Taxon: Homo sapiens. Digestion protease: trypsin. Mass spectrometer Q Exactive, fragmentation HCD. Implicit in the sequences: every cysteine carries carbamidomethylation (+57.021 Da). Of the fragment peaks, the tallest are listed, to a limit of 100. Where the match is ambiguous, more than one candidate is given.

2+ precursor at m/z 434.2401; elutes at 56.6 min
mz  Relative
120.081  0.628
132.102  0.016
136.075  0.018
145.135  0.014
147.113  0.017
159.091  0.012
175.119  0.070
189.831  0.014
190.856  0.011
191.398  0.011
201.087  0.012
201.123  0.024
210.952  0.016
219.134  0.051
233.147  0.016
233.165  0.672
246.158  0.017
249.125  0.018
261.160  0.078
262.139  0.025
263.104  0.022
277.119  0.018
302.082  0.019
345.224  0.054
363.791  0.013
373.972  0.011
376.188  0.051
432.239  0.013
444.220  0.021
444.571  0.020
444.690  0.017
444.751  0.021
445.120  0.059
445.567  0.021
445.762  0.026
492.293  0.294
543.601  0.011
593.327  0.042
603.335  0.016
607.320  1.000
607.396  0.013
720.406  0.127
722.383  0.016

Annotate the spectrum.
mz,ion
120.081,F immonium
175.119,y1
233.165,a2
246.158,y2
261.160,b2
263.104,int DF
345.224,y3
376.188,b3
492.293,y4
607.320,y5
720.406,y6

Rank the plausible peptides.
{"FIDFVAR": "99%"}

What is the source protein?
Kininogen-1 (KNG1, P01042), residues 318 to 324.

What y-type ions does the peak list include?
y1, y2, y3, y4, y5 and y6.

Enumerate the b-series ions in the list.
b2 and b3.

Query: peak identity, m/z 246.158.
Assignment for m/z 246.158: y2, i.e. the last 2 residues (AR), charge 1+.